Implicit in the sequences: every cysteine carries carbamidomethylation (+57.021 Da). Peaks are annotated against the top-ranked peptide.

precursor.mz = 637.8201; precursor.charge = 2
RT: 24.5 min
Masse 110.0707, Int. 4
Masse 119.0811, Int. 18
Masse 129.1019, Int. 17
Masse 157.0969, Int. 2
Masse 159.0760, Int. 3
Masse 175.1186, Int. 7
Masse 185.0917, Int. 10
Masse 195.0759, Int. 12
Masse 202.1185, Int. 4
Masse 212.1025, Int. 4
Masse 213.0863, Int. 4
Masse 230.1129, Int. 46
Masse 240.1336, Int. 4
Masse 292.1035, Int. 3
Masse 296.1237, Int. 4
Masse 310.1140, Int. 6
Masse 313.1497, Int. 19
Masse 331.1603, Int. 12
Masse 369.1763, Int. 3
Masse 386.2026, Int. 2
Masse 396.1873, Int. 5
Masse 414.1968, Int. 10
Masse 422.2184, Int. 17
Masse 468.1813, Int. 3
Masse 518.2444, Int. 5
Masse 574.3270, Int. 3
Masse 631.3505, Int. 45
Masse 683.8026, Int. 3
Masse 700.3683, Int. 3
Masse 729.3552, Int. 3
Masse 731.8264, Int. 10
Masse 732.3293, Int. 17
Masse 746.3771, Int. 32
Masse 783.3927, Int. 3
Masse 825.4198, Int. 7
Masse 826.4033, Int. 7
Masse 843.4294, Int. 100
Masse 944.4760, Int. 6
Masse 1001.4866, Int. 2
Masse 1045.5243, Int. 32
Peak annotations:
y1+ +R: 175.1186
y5+: 574.3270
y6+ +G: 631.3505
y7+ +N(deam): 746.3771
y8+ +P: 843.4294
y8++: 422.2184
y9+ +T: 944.4760
y10+ +T: 1045.5243
b2+ +TQ: 230.1129
b3+ +T: 331.1603
y7-NH3+: 729.3552
y8-H2O+: 825.4198
y8-NH3+: 826.4033
b2-H2O+: 212.1025
b2-NH3+: 213.0863
b3-H2O+: 313.1497
b4-H2O+: 414.1968
a2+: 202.1185
internal GSLQ: 386.2026
Sequence: TQTTPN(deam)GSLQAR
Estimated confidence: secure
PTMs: deamidation on N6
Elemental formula: C51H87N17O21
Precursor mass error: -0.5 ppm
Intensity explained: 72%
Source protein: Rho GTPase-activating protein 24 (ARHGAP24, Q8N264)
Species: Homo sapiens
Residues whose order the peaks leave open: T1-Q2, S8-A11

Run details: Sample organism: Homo sapiens. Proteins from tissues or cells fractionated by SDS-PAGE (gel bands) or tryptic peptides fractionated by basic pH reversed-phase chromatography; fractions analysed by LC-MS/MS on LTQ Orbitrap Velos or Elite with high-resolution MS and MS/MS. Peptides were generated by digestion with trypsin. The experiment used HCD for fragmentation.